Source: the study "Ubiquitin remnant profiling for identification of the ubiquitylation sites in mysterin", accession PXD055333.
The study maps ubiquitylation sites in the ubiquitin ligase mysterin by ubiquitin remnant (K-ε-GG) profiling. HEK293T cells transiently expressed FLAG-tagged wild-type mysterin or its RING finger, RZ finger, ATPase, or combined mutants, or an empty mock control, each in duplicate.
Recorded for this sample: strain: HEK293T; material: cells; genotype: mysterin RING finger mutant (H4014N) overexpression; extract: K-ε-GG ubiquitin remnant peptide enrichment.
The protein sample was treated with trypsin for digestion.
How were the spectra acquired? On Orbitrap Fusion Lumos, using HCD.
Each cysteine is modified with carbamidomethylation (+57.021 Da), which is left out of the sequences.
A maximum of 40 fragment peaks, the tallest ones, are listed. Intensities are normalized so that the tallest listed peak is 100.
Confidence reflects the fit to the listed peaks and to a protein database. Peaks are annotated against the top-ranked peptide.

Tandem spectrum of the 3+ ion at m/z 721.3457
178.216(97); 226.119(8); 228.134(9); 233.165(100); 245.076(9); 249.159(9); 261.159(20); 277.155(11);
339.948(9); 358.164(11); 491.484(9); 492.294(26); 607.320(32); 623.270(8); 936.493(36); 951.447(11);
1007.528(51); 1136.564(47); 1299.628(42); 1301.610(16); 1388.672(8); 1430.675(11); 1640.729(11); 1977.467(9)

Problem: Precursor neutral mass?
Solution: Evaluating 3 × (m/z − 1.00728) gives 2161.015 Da.

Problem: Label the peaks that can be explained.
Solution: y4 = 492.294, y5 = 607.320, y7 = 936.493, y8 = 1007.528, y9 = 1136.564, y10 = 1299.628, y11 = 1430.675, y15²⁺ = 951.447, b2 = 261.159, a2 = 233.165, LN internal = 228.134, ED internal = 245.076, IED internal = 358.164

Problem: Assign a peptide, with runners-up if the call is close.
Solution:
* FIEDLNMYEASK[GG]DGLFR (confident, 99%)

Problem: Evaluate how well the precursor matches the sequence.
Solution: Computed m/z 721.3456, giving +0.1 ppm error.

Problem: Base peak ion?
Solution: m/z 233.165 is due to a2, that is, the first 2 residues (FI), charge 1+, minus CO.

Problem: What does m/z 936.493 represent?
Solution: Peak at m/z 936.493, assigned y7: the last 7 residues (SKDGLFR), charge 1+.